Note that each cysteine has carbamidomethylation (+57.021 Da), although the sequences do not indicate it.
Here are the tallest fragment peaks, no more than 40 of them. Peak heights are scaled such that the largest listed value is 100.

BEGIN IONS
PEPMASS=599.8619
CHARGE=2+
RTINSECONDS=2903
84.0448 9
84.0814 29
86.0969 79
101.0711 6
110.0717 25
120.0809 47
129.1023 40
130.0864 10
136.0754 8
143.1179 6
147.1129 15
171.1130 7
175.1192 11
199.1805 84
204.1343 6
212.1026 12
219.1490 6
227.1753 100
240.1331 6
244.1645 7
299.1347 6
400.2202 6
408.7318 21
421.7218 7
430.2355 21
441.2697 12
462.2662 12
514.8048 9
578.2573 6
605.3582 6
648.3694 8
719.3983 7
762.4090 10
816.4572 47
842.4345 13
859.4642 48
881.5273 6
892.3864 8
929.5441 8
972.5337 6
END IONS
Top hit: LIIPNSVSK(+43.01)GK (0.90)
PTMs: carbamylation on K9
Theoretical neutral mass: 1197.7081 Da
Precursor error: +0.9 ppm
Share of listed intensity explained: 64%
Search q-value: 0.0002
Protein match: Alpha-2-macroglobulin bait region domain-containing protein (DPMN_036569, A0A9D4MBR8)
Protein positions: 85-95
Precursor neutral mass: 1197.709 Da
Identified fragments: 84.0814 = K-NH3 immonium | 86.0969 = L/I immonium | 129.1023 = y1-H2O | 130.0864 = y1-NH3 | 147.1129 = y1 | 199.1805 = a2 | 204.1343 = y2 | 212.1026 = PN internal | 227.1753 = b2 | 299.1347 = PNS internal | 421.7218 = y8-NH3++ | 430.2355 = y8++ | 462.2662 = y4 | 648.3694 = y6 | 762.4090 = y7 | 842.4345 = y8-NH3 | 859.4642 = y8

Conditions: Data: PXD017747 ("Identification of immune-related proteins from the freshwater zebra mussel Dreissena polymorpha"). Origin (species): Dreissena polymorpha. Peptides were generated by digestion with trypsin. Instrument for these spectra: Q Exactive HF.